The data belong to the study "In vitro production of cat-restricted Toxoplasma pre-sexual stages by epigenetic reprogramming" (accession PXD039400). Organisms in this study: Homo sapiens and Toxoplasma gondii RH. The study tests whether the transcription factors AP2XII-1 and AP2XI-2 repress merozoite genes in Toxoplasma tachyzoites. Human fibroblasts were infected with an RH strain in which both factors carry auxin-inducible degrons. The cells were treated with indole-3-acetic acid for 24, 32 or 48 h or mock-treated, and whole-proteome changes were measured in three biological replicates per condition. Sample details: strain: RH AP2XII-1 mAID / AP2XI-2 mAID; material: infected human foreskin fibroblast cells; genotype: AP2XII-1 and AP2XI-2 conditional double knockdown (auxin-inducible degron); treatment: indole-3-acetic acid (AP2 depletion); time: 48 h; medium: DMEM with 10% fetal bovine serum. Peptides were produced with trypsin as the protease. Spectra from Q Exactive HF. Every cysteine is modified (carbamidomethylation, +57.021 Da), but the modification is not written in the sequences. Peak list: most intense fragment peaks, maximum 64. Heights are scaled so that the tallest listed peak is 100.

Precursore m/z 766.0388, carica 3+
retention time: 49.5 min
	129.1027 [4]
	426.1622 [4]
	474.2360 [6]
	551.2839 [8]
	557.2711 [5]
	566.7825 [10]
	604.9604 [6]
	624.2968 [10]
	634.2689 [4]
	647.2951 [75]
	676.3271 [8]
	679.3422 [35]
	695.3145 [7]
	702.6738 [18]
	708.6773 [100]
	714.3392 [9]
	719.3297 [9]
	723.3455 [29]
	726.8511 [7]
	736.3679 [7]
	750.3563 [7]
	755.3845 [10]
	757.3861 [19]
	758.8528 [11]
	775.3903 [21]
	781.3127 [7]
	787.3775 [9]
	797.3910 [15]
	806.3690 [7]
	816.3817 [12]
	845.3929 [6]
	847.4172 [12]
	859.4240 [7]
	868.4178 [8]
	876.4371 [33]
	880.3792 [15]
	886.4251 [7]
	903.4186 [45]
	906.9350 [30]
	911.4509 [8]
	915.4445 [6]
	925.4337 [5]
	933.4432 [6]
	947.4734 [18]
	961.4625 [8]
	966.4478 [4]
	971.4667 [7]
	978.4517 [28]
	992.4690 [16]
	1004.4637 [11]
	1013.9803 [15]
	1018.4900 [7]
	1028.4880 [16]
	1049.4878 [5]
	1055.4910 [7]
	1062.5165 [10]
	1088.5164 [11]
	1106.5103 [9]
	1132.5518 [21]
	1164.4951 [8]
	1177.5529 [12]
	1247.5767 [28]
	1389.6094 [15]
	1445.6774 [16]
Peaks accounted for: y9++ 474.2360 | internal PPLQD 551.2839 | y12++ 566.7825 | y13++ 624.2968 | y6 647.2951 | y21+++ 676.3271 | y22+++ 708.6773 | y15-H2O++ 714.3392 | y15++ 723.3455 | y16-NH3++ 750.3563 | y7-H2O 757.3861 | y16++ 758.8528 | y7 775.3903 | y17++ 787.3775 | y8-NH3 859.4240 | y8 876.4371 | y9 947.4734 | y21++ 1013.9803 | y10 1018.4900 | y22++ 1062.5165 | y12 1132.5518 | y13 1247.5767 | y15 1445.6774
Assignment: ATPPLQDGAPTN[Deamidated]GGAATKPSCGAR (0.99)
PTMs: deamidation on N12 | Monoisotopic mass: 2295.0914 Da | Precursor mass error: +1.4 ppm | Intensity explained: 51% | Protein match: Putative transmembrane protein (BN1205_004590, B9PPR4) | Position in protein: 2-25 | Protein's organism: Toxoplasma gondii | Measured neutral mass: 2295.095 Da